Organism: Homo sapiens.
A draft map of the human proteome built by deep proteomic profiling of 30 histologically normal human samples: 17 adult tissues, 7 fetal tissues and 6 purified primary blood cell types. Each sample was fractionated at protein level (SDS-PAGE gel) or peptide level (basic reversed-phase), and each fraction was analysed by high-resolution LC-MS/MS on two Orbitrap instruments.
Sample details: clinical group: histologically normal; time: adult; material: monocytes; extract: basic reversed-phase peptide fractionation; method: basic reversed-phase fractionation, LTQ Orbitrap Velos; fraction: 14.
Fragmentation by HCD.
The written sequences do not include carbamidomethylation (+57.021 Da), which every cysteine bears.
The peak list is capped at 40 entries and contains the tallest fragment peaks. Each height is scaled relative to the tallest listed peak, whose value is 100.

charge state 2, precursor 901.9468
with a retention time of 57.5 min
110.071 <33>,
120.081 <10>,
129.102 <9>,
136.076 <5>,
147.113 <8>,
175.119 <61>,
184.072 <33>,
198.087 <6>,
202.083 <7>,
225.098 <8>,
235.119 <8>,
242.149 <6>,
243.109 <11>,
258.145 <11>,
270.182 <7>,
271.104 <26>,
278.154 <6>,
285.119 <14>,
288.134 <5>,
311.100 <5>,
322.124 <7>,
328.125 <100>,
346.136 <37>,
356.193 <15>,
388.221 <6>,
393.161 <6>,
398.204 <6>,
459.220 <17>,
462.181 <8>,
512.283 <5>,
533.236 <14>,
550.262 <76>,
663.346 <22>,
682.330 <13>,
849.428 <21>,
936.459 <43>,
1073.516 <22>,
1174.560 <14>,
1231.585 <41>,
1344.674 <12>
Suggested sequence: [Carbamyl]-SASGLLGTHSWLPYDR [high]
Chemical formula: C80H119N23O25; Monoisotopic mass: 1801.8747 Da; Precursor mass error: +2.4 ppm; Explained intensity: 79%; Bonds covered: 11 of 15
Ions assigned: 175.12 is y1+, 550.26 is y4+, 663.35 is y5+, 849.43 is y6+, 936.46 is y7+, 1073.52 is y8+, 1174.56 is y9+, 1231.59 is y10+, 1344.67 is y11+, 202.08 is b2+, 346.14 is b4+, 459.22 is b5+, 533.24 is y4-NH3+, 184.07 is b2-H2O+, 271.10 is b3-H2O+, 328.13 is b4-H2O+, 225.10 is internal HS, 258.15 is internal SGL, 110.07 is H immonium, 136.08 is Y immonium